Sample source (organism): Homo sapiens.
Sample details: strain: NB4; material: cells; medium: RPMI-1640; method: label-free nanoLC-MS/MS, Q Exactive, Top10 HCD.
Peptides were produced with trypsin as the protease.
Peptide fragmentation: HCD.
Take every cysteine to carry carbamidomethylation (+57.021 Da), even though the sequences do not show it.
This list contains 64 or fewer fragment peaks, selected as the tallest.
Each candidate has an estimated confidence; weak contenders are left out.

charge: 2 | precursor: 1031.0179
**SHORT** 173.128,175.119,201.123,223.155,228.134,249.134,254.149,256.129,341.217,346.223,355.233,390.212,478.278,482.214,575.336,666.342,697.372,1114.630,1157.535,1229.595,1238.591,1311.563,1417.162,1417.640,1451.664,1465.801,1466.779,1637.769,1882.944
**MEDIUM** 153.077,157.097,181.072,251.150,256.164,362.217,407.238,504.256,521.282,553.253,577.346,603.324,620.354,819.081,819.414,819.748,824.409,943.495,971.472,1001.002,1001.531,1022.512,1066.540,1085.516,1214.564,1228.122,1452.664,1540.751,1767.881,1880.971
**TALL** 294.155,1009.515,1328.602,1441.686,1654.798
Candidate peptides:
1. (+43.01)-HLLNVINENFGTLAFCR | 99%
PTMs: carbamylation on the N-terminus
Formula: C91H141N27O26S
Monoisotopic mass: 2060.0262 Da
Precursor mass error: -2.4 ppm
Explained intensity: 59%
Precursor neutral mass: 2060.021 Da
Order taken from the database: G11-T12, F15-C16
Annotation:
175.119,y_1
482.214,y_3
553.253,y_4
666.342,y_5
824.409,y_7
971.472,y_8
1085.516,y_9
1214.564,y_10
1328.602,y_11
1441.686,y_12
1540.751,y_13
1654.798,y_14
1767.881,y_15
1880.971,y_16
181.072,b_1
294.155,b_2
407.238,b_3
521.282,b_4
620.354,b_5
1311.563,y_11-NH3
1637.769,y_14-NH3
504.256,b_4-NH3
603.324,b_5-NH3
153.077,a_1
1022.512,prec-NH3 2+
228.134,int(LN)
341.217,int(LLN)